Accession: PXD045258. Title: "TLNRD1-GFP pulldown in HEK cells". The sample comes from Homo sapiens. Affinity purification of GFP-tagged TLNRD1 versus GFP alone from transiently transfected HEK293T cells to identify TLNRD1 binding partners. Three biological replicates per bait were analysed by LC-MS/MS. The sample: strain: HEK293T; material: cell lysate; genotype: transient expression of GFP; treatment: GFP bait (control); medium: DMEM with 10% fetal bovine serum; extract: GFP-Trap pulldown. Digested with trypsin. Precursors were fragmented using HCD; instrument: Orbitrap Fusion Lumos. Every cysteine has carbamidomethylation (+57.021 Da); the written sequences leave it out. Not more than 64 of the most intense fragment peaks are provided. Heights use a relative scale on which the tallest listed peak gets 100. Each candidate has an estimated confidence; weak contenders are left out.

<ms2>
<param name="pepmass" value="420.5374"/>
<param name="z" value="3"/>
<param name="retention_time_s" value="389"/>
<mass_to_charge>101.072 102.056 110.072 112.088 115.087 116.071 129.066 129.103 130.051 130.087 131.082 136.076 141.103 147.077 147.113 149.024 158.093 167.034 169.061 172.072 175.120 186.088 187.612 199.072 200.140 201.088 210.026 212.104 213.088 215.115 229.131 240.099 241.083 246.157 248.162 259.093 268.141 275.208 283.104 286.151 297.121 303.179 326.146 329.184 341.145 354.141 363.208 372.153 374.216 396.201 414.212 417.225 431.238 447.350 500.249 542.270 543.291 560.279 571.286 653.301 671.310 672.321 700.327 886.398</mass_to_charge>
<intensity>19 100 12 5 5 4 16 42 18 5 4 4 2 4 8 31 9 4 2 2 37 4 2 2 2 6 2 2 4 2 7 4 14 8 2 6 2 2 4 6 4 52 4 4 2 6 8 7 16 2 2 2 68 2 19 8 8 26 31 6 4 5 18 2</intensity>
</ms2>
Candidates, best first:
1) KAEGGGAEEGAGAR: high, 99%
Calculated mass: 1258.5902 Da; Share of listed intensity explained: 69%; Organism: Homo sapiens; Stretches of unproven order: K1-A2
Marked peaks: 101.072 is internal GA-CO | 102.056 is immonium E | 112.088 is immonium R-NH3 | 129.066 is internal GA | 158.093 is y1-NH3 | 172.072 is internal GGG | 175.120 is y1 | 186.088 is internal GGA | 187.612 is y4++ | 200.140 is b2 | 201.088 is internal AE | 229.131 is y2-NH3 | 241.083 is internal EE-H2O | 246.157 is y2 | 259.093 is internal EE | 286.151 is y3-NH3 | 303.179 is y3 | 329.184 is b3 | 374.216 is y4 | 414.212 is y5-NH3 | 431.238 is y5 | 500.249 is b6 | 542.270 is y6-H2O | 543.291 is a7 | 560.279 is y6 | 571.286 is b7 | 671.310 is y7-H2O | 700.327 is b8 | 886.398 is b10